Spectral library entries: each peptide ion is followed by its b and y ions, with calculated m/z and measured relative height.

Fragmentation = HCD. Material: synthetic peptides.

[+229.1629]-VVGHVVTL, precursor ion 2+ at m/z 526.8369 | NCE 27
	233.1496 12 <y2>
	311.6974 48 <b4(2+)>
	332.2180 5 <y3>
	361.2315 100 <b5(2+)>
	410.7657 86 <b6(2+)>
	431.2864 1 <y4>
	461.2896 41 <b7(2+)>
	485.3285 2 <b3>
	622.3874 17 <b4>
	721.4558 11 <b5>
	820.5242 5 <b6>

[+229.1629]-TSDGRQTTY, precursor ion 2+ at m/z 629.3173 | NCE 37
	182.0812 13 <y1>
	283.1288 12 <y2>
	331.2179 13 <b1>
	373.7034 25 <b5(2+)>
	418.2499 8 <b2>
	437.7326 9 <b6(2+)>
	488.2565 5 <b7(2+)>
	533.2769 81 <b3>
	538.7803 12 <b8(2+)>
	590.2983 14 <b4>
	725.3577 100 <y6>
	746.3994 10 <b5>
	840.3846 6 <y7>
	927.4166 20 <y8>

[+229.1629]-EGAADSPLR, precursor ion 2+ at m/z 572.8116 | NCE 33
	175.1190 26 <y1>
	359.2128 10 <b1>
	385.2558 4 <y3>
	416.2343 2 <b2>
	472.2878 100 <y4>
	487.2714 6 <b3>
	558.3085 9 <b4>
	587.3148 2 <y5>
	658.3519 2 <y6>
	673.3354 92 <b5>
	729.3890 2 <y7>
	760.3675 23 <b6>
	786.4105 11 <y8>
	857.4202 2 <b7>
	970.5043 11 <b8>

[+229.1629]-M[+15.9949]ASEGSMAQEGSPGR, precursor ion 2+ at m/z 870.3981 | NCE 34
	175.1190 24 <y1>
	329.1932 62 <y3>
	377.2056 17 <b1>
	416.2252 13 <y4>
	448.2427 7 <b2>
	473.2467 100 <y5>
	535.2748 3 <b3>
	602.2892 13 <y6>
	664.3173 8 <b4>
	730.3478 7 <y7>
	801.3849 34 <y8>
	808.3708 8 <b6>
	932.4254 5 <y9>
	939.4113 8 <b7>
	1010.4484 6 <b8>
	1076.4789 18 <y11>
	1138.5070 9 <b9>
	1205.5215 16 <y12>
	1267.5496 9 <b10>
	1292.5536 13 <y13>
	1363.5907 24 <y14>
	1411.6031 10 <b12>

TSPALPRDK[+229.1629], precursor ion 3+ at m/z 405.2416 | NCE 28
	189.0870 13 <b2>
	372.7319 20 <y4(2+)>
	376.2757 9 <y1>
	429.2740 28 <y5(2+)>
	464.7925 77 <y6(2+)>
	491.3027 4 <y2>
	513.3189 100 <y7(2+)>
	556.8349 6 <y8(2+)>
	744.4565 1 <y4>

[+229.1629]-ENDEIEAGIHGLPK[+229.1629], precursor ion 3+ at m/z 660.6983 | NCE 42
	237.1679 1 <y2(2+)>
	359.2128 7 <b1>
	376.2757 21 <y1>
	390.7501 6 <y5(2+)>
	473.2557 4 <b2>
	473.3285 100 <y2>
	586.4125 6 <y3>
	588.2827 29 <b3>
	643.4340 19 <y4>
	669.3304 1 <b10(2+)>
	697.8411 1 <b11(2+)>
	717.3253 38 <b4>
	780.4929 4 <y5>
	830.4093 15 <b5>
	959.4519 15 <b6>
	1030.4890 7 <b7>
	1087.5105 19 <b8>
	1200.5946 4 <b9>

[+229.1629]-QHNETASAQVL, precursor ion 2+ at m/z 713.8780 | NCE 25
	132.1019 1 <y1>
	231.1703 3 <y2>
	359.2289 3 <y3>
	420.2141 1 <b5(2+)>
	455.7326 5 <b6(2+)>
	495.2877 1 <b2>
	499.2487 9 <b7(2+)>
	534.7672 11 <b8(2+)>
	535.2673 4 <y10(2+)>
	598.7965 100 <b9(2+)>
	648.3307 41 <b10(2+)>
	738.3732 2 <b4>
	839.4209 2 <b5>
	910.4580 6 <b6>
	997.4901 3 <b7>
	1068.5271 8 <b8>
	1069.5272 3 <y10>
	1196.5857 4 <b9>

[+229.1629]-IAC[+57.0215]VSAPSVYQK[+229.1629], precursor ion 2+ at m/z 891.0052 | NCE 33
	343.2543 62 <b1>
	376.2757 44 <y1>
	414.2914 44 <b2>
	504.3343 31 <y2>
	574.3220 50 <b3>
	667.3976 44 <y3>
	673.3904 44 <b4>
	760.4225 44 <b5>
	766.4661 6 <y4>
	831.4596 69 <b6>
	853.4981 6 <y5>
	950.5508 100 <y6>
	1015.5444 12 <b8>
	1021.5880 25 <y7>
	1108.6200 44 <y8>
	1114.6128 12 <b9>
	1207.6884 12 <y9>
	1277.6761 12 <b10>
	1367.7190 19 <y10>
	1405.7347 6 <b11>
	1438.7562 31 <y11>

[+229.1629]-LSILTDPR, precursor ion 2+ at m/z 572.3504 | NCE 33
	175.1190 6 <y1>
	272.1717 100 <y2>
	343.2543 4 <b1>
	430.2863 3 <b2>
	543.3704 3 <b3>
	656.4544 2 <b4>
	872.5291 25 <b6>

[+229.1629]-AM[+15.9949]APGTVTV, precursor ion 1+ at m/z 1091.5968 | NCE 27
	301.2073 10 <b1>
	448.2427 32 <b2>
	519.2798 100 <b3>
	573.3243 52 <y6>
	616.3326 5 <b4>
	644.3614 12 <y7>
	673.3541 7 <b5>
	774.4017 29 <b6>
	791.3968 5 <y8>
	873.4702 64 <b7>
	974.5178 26 <b8>

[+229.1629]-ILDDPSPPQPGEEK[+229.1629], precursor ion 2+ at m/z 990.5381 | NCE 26
	343.2543 14 <b1>
	376.2757 10 <y1>
	456.3383 9 <b2>
	505.3183 7 <y2>
	555.8033 10 <y8(2+)>
	571.3653 36 <b3>
	634.3609 1 <y3>
	647.8456 1 <y10(2+)>
	686.3922 100 <b4>
	691.3824 1 <y4>
	783.4450 2 <b5>
	788.4351 35 <y5>
	870.4770 21 <b6>
	916.4937 1 <y6>
	967.5298 1 <b7>
	1013.5465 5 <y7>
	1110.5992 26 <y8>
	1192.6411 10 <b9>
	1197.6312 2 <y9>
	1294.6841 38 <y10>
	1409.7109 8 <y11>
	1475.7579 1 <b12>
	1524.7379 2 <y12>
	1604.8005 1 <b13>
	1637.8220 2 <y13>

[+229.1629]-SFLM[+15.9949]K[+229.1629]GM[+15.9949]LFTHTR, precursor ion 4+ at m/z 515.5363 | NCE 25
	175.1190 10 <y1>
	207.1164 10 <y3(2+)>
	257.6403 15 <y4(2+)>
	276.1666 12 <y2>
	317.2022 1 <b1>
	331.1745 20 <y5(2+)>
	387.7165 13 <y6(2+)>
	413.2256 36 <y3>
	445.9183 6 <y9(3+)>
	461.2342 7 <y7(2+)>
	464.2707 23 <b2>
	489.7449 6 <y8(2+)>
	514.2732 100 <y4>
	541.3276 23 <b5(2+)>
	569.8384 65 <b6(2+)>
	577.3547 28 <b3>
	595.3262 4 <b11(3+)>
	629.0087 4 <b12(3+)>
	643.3561 93 <b7(2+)>
	661.3416 81 <y5>
	699.8981 52 <b8(2+)>
	724.3901 3 <b4>
	773.4323 12 <b9(2+)>
	774.4257 47 <y6>
	823.9562 5 <b10(2+)>
	921.4611 4 <y7>
	978.4825 5 <y8>